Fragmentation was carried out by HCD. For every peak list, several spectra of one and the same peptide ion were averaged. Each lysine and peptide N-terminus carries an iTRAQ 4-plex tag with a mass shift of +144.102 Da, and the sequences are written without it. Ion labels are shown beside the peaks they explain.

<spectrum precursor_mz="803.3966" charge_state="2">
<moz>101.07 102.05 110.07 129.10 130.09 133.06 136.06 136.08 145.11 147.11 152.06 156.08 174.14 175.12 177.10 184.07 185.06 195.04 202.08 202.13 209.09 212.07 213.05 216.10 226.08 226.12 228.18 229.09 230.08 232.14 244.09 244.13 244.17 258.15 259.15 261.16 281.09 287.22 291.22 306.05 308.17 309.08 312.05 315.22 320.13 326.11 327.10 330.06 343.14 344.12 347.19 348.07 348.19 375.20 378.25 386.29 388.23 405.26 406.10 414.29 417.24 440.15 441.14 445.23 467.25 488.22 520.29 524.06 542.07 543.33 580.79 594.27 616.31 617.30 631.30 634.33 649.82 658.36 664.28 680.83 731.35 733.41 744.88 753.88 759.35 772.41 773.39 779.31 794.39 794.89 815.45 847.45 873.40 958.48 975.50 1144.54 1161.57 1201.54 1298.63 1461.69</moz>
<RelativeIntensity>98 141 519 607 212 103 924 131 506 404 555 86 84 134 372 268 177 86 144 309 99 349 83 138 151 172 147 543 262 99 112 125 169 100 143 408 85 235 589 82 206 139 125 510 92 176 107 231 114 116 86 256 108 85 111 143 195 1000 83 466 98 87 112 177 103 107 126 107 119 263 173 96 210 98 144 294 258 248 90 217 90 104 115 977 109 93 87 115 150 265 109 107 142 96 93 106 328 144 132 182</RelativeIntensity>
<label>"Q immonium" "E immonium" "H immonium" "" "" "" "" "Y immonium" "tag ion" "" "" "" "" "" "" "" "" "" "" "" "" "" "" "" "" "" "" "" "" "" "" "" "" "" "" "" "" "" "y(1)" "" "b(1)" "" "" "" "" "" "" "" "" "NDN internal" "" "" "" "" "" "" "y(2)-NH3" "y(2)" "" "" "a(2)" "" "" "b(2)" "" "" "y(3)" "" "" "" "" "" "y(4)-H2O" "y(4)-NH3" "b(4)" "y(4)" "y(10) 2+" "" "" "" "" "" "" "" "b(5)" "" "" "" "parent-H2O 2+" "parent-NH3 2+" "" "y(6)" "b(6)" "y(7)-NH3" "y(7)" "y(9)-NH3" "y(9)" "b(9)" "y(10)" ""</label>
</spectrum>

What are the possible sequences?
1. YHGEQNVNDNK (very strong)

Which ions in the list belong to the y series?
y1, y2, y3, y4, y6, y7, y9 and y10.

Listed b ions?
b1, b2, b4, b5, b6 and b9.

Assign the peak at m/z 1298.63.
m/z 1298.63 is due to y(10), that is, the last 10 residues (HGEQNVNDNK), charge 1+.